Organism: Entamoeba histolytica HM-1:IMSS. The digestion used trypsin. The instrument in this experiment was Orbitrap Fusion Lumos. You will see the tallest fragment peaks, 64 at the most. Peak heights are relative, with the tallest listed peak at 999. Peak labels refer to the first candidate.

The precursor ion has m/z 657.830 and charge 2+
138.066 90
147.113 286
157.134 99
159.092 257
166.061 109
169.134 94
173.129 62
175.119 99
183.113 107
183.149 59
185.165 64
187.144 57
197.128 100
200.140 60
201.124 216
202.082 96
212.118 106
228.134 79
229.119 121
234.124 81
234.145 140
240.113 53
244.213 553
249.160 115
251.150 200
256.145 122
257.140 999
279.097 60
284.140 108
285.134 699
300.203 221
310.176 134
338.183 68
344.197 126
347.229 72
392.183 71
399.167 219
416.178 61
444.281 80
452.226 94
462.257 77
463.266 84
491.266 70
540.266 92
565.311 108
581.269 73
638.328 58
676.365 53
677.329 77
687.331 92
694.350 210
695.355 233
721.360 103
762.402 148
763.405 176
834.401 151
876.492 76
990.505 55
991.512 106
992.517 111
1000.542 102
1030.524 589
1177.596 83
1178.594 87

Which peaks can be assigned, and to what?
147.113 [y1], 310.176 [y2], 540.266 [y4], 687.331 [y5], 834.401 [y6], 1030.524 [y8], 1177.596 [y9], 285.134 [b2], 257.140 [a2], 344.197 [int. FPV], 491.266 [int. FPVF], 721.360 [int. PVFFTE], 1178.594 [y9 isotope]

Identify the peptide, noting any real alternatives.
1) HFPVFFTEYK, very strong
Probable co-eluting peptide: IHSNLEPWDLSNVDISK/3 at m/z 656.33, with 234.145 [y2], 251.150 [b2], 338.183 [b3], 347.229 [y3], 452.226 [b4], 462.257 [y4], 565.311 [b5], 694.350 [b6], 762.402 [y7], 990.505 [y9]